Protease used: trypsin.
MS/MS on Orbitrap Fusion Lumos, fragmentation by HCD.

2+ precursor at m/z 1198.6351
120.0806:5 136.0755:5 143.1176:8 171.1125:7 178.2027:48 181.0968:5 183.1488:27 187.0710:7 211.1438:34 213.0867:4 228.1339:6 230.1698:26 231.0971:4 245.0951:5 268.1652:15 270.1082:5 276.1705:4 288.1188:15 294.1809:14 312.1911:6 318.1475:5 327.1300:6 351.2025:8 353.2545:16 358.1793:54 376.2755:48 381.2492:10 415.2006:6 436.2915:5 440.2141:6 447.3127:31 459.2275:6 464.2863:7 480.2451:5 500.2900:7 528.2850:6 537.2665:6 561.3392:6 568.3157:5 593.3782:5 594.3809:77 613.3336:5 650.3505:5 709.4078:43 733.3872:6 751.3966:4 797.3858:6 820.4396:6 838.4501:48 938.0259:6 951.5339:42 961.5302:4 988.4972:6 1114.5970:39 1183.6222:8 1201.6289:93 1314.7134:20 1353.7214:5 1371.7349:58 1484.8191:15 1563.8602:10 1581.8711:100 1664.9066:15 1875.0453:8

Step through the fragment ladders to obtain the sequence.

From precursor m/z 1198.6351 and charge 2+, the neutral mass comes to 2395.256 Da.

y ions, from the C-terminus, starting at water plus a proton (19.018):
y1 376.2755: +357.2577 = K(+229.16)
y2 447.3127: +71.0372 = A
y3 594.3809: +147.0682 = F
y4 709.4078: +115.0269 = D
y5 838.4501: +129.0423 = E
y6 951.5339: +113.0838 = L/I
y7 1114.5970: +163.0631 = Y
y8 1201.6289: +87.0319 = S
y9 1314.7134: +113.0845 = L/I
y10 1371.7349: +57.0215 = G
y11 1484.8191: +113.0842 = L/I
y12 1581.8711: +97.0520 = P
From the final y ion to the whole peptide (MH+): 814.39 = a gap of unknown composition

b series | from N-terminus | start H+ (1.007):
b2 171.1125: +170.1052 = tentatively A + V, or G + L/I, order unknown
b3 228.1339: +57.0214 = G

Given the precursor mass, the b ion at 228.1339 and the y ion at 1581.8711 break bonds that are 587.27 apart: a gap of unknown composition

Combined: <gap 170.1052>G<gap 587.27>PLGLSYLEDFAK[+229.1629]. These steps give only the mass of each gap. I and L are not distinguished.

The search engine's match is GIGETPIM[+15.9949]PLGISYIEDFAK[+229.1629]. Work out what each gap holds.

GI accounts for the 170.1052 gap (calc. 170.106).
ETPIM[+15.9949] accounts for the 587.27 gap (calc. 587.262).
The peptide's calculated mass is 2395.255 Da.

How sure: 99%
Assignments:
120.08 immonium F
136.08 immonium Y
143.12 a2
171.11 b2
183.15 int. PI-CO
187.07 int. GE
211.14 int. PI
213.09 int. ET-H2O
228.13 b3
230.17 tag ion
231.10 int. ET
245.10 int. M[+15.9949]P
268.17 int. PLG
270.11 int. GET-H2O
288.12 int. GET
294.18 int. TPI-H2O
312.19 int. TPI
358.18 int. PIM[+15.9949]
376.28 y1
381.25 int. PLGI
415.20 int. M[+15.9949]PLG
440.21 b5-H2O
447.31 y2
459.23 int. TPIM[+15.9949]
537.27 b6-H2O
568.32 int. PIM[+15.9949]PL
594.38 y3
650.35 b7-H2O
709.41 y4
751.40 b8-CH4SO
797.39 b8-H2O
820.44 y5-H2O
838.45 y5
951.53 y6
961.53 b10-CH4SO
1114.60 y7
1183.62 y8-H2O
1201.63 y8
1314.71 y9
1353.72 y10-H2O
1371.73 y10
1484.82 y11
1563.86 y12-H2O
1581.87 y12
1664.91 y13-CH4SO
1875.05 y15-CH4SO